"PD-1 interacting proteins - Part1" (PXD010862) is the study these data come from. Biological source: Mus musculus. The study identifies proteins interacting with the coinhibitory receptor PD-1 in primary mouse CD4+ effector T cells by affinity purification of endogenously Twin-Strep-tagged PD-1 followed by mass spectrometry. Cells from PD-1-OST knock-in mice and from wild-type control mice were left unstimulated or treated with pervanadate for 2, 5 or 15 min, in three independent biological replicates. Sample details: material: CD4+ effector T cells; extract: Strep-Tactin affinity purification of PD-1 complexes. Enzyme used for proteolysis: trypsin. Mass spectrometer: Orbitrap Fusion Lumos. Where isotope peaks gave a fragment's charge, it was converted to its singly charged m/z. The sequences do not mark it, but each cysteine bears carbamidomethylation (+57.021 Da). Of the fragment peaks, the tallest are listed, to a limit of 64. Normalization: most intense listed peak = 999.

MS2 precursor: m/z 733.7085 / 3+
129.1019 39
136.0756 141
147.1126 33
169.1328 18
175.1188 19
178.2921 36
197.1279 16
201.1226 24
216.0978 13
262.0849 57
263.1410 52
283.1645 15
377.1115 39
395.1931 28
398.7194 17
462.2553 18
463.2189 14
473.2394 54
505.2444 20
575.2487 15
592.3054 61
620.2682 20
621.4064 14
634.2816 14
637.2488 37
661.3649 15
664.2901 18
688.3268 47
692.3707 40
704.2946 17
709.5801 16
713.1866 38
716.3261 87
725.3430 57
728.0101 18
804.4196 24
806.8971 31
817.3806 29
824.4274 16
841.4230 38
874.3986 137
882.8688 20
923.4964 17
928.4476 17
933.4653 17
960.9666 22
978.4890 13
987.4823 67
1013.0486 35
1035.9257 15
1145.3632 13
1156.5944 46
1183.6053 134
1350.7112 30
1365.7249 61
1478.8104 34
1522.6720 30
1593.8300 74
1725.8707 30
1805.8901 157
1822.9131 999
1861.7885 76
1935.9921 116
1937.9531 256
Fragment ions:
y1 175.12
y7 704.29
y8 817.38
y9 874.40
y10 987.48
y12 1183.61
y12^2+ 592.31
b5 575.25
b6 688.33
y17-NH3^2+ 804.42
b2-CH4SO 197.13
b9-NH3 928.45
internal TV 201.12
Match: IM[+15.9949]DQAITVGAPVIGLNDS[+27.9949]GGAR - outside chance
Measured neutral mass: 2198.104 Da